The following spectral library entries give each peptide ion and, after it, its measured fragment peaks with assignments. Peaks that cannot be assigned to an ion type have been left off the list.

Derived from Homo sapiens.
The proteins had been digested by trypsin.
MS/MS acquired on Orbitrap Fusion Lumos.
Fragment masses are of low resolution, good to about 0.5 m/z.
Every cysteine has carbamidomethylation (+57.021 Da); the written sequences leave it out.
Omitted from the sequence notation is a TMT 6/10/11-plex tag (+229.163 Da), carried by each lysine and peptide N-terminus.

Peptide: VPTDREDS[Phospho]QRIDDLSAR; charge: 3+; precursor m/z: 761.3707
Masse 329.33, Int. 18.2 = b1
Masse 428.34, Int. 13.4 = y4-H2O
Masse 429.25, Int. 4.6 = y4-H2O iso1
Masse 446.36, Int. 88.0 = y4
Masse 447.41, Int. 6.7 = y4 iso1
Masse 521.96, Int. 100.0 = b7^2+
Masse 543.34, Int. 15.5 = y5-H2O
Masse 561.37, Int. 50.5 = y5
Masse 571.99, Int. 60.4 = y10-H3PO4^2+
Masse 629.35, Int. 19.1 = y11-H3PO4^2+
Masse 642.42, Int. 45.4 = b4
Masse 772.10, Int. 27.9 = y13-H3PO4^2+
Masse 812.56, Int. 48.8 = b12-H3PO4^2+ or y13-NH3^2+
Masse 820.84, Int. 11.7 = y13^2+
Masse 861.30, Int. 61.3 = b12^2+
Masse 870.07, Int. 70.4 = b13-H3PO4^2+ or y14-NH3^2+
Masse 919.26, Int. 50.6 = b13^2+
Masse 977.65, Int. 23.2 = y16^2+
Masse 1005.69, Int. 15.7 = b16-H3PO4^2+
Masse 1010.30, Int. 39.6 = b15-H2O^2+
Masse 1042.55, Int. 26.8 = b7
Masse 1240.57, Int. 15.0 = y10
Assignment confidence: 99%